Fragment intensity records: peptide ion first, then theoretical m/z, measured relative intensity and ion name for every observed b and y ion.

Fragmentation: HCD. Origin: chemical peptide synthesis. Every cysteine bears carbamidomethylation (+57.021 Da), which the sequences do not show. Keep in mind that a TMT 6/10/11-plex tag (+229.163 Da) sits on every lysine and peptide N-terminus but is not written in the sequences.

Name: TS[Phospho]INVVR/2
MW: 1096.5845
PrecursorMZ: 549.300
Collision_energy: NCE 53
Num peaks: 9
175.1190 100 y1
274.1874 14 y2
331.2179 20 b1
373.2558 9 y3
384.1942 2 y6++
487.2987 7 y4
498.2162 1 b2
600.3828 6 y5
725.3433 2 b4

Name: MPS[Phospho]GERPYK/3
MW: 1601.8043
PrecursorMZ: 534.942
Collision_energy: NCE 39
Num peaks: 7
318.6996 27 y3++
361.2107 80 b1
376.2757 56 y1
396.7501 25 y4++
489.7821 13 y6++
539.3391 31 y2
636.3918 100 y3

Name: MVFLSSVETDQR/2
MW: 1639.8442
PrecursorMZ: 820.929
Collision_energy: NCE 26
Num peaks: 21
175.1190 5 y1
303.1775 100 y2
361.2107 14 b1
418.2045 2 y3
460.2791 17 b2
519.2521 10 y4
607.3475 12 b3
648.2947 4 y5
720.4316 15 b4
747.3632 2 y6
807.4636 11 b5
834.3952 7 y7
894.4957 6 b6
921.4272 14 y8
993.5640 7 b7
1034.5112 9 y9
1122.6067 16 b8
1181.5797 20 y10
1223.6543 4 b9
1280.6481 17 y11
1338.6813 97 b10

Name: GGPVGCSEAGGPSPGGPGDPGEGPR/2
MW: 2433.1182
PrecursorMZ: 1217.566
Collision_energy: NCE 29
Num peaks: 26
287.1917 1 b1
329.1932 9 y3
344.2131 2 b2
540.3343 4 b4
597.3558 1 b5
612.3100 100 y6
757.3864 1 b6
844.4185 1 b7
881.4112 2 y9
938.4326 2 y10
973.4611 6 b8
1044.4982 6 b9
1074.4741 1 y24++
1092.5068 6 y12
1101.5197 3 b10
1158.5411 5 b11
1276.5917 2 y14
1333.6132 2 y15
1342.6259 8 b13
1390.6345 3 y16
1461.6718 3 y17
1496.7001 2 b15
1553.7216 3 b16
1677.7463 1 y19
1822.8228 48 b19
1894.7985 2 y21

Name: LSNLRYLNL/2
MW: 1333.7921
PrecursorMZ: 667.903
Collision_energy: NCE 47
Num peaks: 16
132.1019 4 y1
246.1448 10 y2
343.2543 45 b1
407.2608 29 b5++
430.2863 34 b2
488.7925 4 b6++
522.2922 3 y4
544.3292 100 b3
545.3345 19 b7++
602.3560 3 b8++
657.4133 34 b4
678.3933 7 y5
791.4774 6 y6
905.5203 4 y7
976.5778 2 b6
992.5524 8 y8

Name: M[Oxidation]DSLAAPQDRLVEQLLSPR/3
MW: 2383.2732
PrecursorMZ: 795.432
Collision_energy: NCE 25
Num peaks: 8
492.2325 20 b2
605.8669 100 y10++
713.4304 20 y6
836.4323 40 b13++
947.0312 60 y17++
1004.5447 20 y18++
1057.0616 20 b17++
1174.5612 20 b9

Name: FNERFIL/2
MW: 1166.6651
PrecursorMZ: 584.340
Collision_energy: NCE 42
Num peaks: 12
132.1019 12 y1
245.1860 10 y2
377.2386 42 b1
388.7163 100 b4++
462.2505 18 b5++
491.2816 47 b2
518.7925 6 b6++
548.3555 21 y4
620.3242 54 b3
677.3981 5 y5
776.4252 4 b4
791.4410 18 y6

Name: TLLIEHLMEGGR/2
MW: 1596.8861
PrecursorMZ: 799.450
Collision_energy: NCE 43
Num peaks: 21
175.1190 25 y1
232.1404 4 y2
289.1619 47 y3
331.2179 75 b1
400.1976 3 y7++
418.2045 9 y4
444.3019 90 b2
468.7894 28 b6++
525.3315 6 b7++
549.2449 12 y5
557.3860 100 b3
662.3290 12 y6
670.4701 45 b4
799.3879 27 y7
799.5127 61 b5
928.4305 11 y8
936.5716 8 b6
1041.5146 9 y9
1049.6556 2 b7
1154.5986 11 y10
1267.6827 9 y11

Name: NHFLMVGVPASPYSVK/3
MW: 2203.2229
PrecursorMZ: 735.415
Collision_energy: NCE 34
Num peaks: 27
241.1397 3 b2++
314.6739 51 b3++
344.2131 4 b1
371.2159 100 b4++
376.2757 47 y1
411.7498 19 y5++
436.7361 62 b5++
455.2658 10 y6++
475.3441 19 y2
481.2720 22 b2
486.2704 18 b6++
514.7811 76 b7++
539.3107 16 y8++
562.3762 43 y3
564.3153 6 b8++
628.3405 22 b3
725.4395 17 y4
741.4245 22 b4
822.4922 51 y5
872.4650 14 b5
909.5243 13 y6
971.5334 8 b6
980.5614 7 y7
1028.5549 22 b7
1077.6141 37 y8
1127.6233 15 b8
1233.7041 2 y10

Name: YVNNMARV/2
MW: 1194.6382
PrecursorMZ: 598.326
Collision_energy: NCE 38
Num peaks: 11
274.1874 11 y2
393.2336 43 b1
492.3019 25 b2
539.7869 33 b7++
590.3079 21 y5
606.3448 35 b3
704.3508 34 y6
720.3878 100 b4
803.4193 35 y7
851.4283 30 b5
922.4654 37 b6

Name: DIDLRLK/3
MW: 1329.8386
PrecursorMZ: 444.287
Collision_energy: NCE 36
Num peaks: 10
323.2341 2 y3++
345.1971 13 b1
376.2757 13 y1
379.7761 100 y4++
421.7503 2 b5++
458.2812 7 b2
489.3598 17 y2
493.8316 4 y6++
573.3082 58 b3
686.3922 2 b4

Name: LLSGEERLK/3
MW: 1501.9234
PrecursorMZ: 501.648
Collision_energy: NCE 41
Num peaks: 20
323.2341 38 y3++
343.2543 68 b1
376.2757 100 y1
387.7554 95 y4++
456.3383 47 b2
480.7874 5 y6++
489.3598 83 y2
507.7927 21 b7++
524.3034 16 y7++
543.3704 32 b3
564.3347 2 b8++
580.8455 34 y8++
600.3918 48 b4
645.4609 2 y3
729.4344 62 b5
774.5035 5 y4
858.4770 18 b6
960.5676 5 y6
1047.5996 15 y7
1160.6836 11 y8

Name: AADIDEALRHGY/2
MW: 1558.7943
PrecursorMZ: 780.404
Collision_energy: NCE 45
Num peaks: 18
182.0812 9 y1
239.1026 3 y2
301.2073 50 b1
372.2444 20 b2
376.1616 58 y3
487.2714 100 b3
532.2626 7 y4
600.3555 15 b4
645.3467 3 y5
715.3824 62 b5
716.3839 24 y6
844.4250 32 b6
845.4265 26 y7
915.4621 16 b7
960.4534 4 y8
1028.5461 4 b8
1073.5375 6 y9
1259.6014 2 y11